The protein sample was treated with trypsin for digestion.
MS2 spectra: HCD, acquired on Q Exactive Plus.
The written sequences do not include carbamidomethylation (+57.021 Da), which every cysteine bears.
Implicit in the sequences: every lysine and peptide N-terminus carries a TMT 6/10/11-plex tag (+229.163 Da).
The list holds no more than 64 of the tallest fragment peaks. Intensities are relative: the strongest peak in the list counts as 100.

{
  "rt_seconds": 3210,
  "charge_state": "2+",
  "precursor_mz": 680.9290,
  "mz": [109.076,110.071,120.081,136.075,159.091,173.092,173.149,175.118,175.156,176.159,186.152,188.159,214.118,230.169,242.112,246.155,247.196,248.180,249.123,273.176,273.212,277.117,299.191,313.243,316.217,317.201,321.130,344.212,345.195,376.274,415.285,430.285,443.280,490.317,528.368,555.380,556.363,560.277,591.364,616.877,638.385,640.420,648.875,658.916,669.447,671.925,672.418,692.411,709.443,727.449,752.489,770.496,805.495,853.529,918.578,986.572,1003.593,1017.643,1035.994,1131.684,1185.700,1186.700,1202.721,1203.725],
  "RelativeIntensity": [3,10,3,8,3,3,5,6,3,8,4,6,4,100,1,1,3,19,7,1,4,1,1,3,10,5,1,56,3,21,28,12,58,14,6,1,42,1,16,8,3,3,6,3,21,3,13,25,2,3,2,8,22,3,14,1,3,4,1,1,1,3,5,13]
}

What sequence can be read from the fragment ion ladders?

The precursor ion (m/z 680.9290, charge 2+) has a neutral mass of 1359.843 Da.

y-ion series, C-terminus onward, starting at 19.018 (water plus a proton):
y1 376.274: +357.256 = K(+229.16)
y2 490.317: +114.043 = N
y3 591.364: +101.047 = T
y4 692.411: +101.047 = T
y5 805.495: +113.084 = L/I
y6 918.578: +113.083 = L/I
y7 1017.643: +99.065 = V
Step from the final y ion to the whole peptide (MH+): 343.21 = N with the terminal +229.16

Beginning at a proton (1.007), read the b ions from the N-terminus:
b1 344.212: +343.205 = N with the terminal +229.16
b2 443.280: +99.068 = V
b3 556.363: +113.083 = L/I
b4 669.447: +113.084 = L/I
b5 770.496: +101.049 = T
End of the b ladder to MH+ - H2O: 572.34 = a gap, not read here

The matched peptide reads NVILTTNK and has a calculated mass of 1359.849 Da. The ladders do not distinguish L from I.

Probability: 99%
Marked peaks: {"230.169": "cleaved tag", "443.280": "b2", "344.212": "b1", "556.363": "b3", "415.285": "a2", "692.411": "y4", "805.495": "y5", "376.274": "y1", "669.447": "b4", "591.364": "y3", "918.578": "y6", "490.317": "y2", "672.418": "parent-NH3²⁺", "316.217": "a1", "770.496": "b5", "528.368": "a3", "1017.643": "y7", "671.925": "parent-H2O²⁺", "853.529": "b6-H2O", "752.489": "b5-H2O"}